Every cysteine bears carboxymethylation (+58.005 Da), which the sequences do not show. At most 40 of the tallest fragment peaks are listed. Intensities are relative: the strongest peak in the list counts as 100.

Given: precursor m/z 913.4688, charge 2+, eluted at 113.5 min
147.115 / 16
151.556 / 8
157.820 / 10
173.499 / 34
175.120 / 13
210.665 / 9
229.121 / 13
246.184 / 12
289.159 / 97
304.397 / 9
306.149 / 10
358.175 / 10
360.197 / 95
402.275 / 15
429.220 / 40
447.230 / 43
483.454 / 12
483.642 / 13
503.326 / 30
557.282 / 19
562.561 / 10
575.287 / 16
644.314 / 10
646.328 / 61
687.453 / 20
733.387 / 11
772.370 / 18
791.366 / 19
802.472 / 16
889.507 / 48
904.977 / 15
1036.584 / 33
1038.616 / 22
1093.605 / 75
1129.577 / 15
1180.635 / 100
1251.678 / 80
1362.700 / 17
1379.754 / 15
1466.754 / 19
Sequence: (fo)-IFASQASGFSDALTGVVK
Conf.: good
Error: -1.5 ppm | Share of listed intensity explained: 82% | Cleavages seen: 14 of 17 | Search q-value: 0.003 | Order not shown by the fragments: I1-F2, A12-L13, G15-V16
Explained peaks:
147.115 / 16 [y1]
151.556 / 8 [?]
157.820 / 10 [?]
173.499 / 34 [?]
175.120 / 13 [?]
210.665 / 9 [?]
229.121 / 13 [?]
246.184 / 12 [y2]
289.159 / 97 [b2]
304.397 / 9 [?]
306.149 / 10 [internal-FAS]
358.175 / 10 [internal-ASQA]
360.197 / 95 [b3]
402.275 / 15 [y4]
429.220 / 40 [b4-H2O]
447.230 / 43 [b4]
483.454 / 12 [?]
483.642 / 13 [?]
503.326 / 30 [y5]
557.282 / 19 [b5-H2O]
562.561 / 10 [?]
575.287 / 16 [b5]
644.314 / 10 [?]
646.328 / 61 [b6]
687.453 / 20 [y7]
733.387 / 11 [?]
772.370 / 18 [b8-H2O]
791.366 / 19 [?]
802.472 / 16 [y8]
889.507 / 48 [y9]
904.977 / 15 [p-NH3^2]
1036.584 / 33 [y10]
1038.616 / 22 [?]
1093.605 / 75 [y11]
1129.577 / 15 [?]
1180.635 / 100 [y12]
1251.678 / 80 [y13]
1362.700 / 17 [y14-NH3]
1379.754 / 15 [y14]
1466.754 / 19 [y15]

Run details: Derived from Sus scrofa. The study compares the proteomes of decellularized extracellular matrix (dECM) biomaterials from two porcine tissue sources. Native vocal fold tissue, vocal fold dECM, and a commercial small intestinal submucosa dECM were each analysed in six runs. The sample: material: small intestinal submucosa; treatment: decellularized (commercial). The peptides result from digestion with trypsin. What were the spectra measured on? Orbitrap Fusion.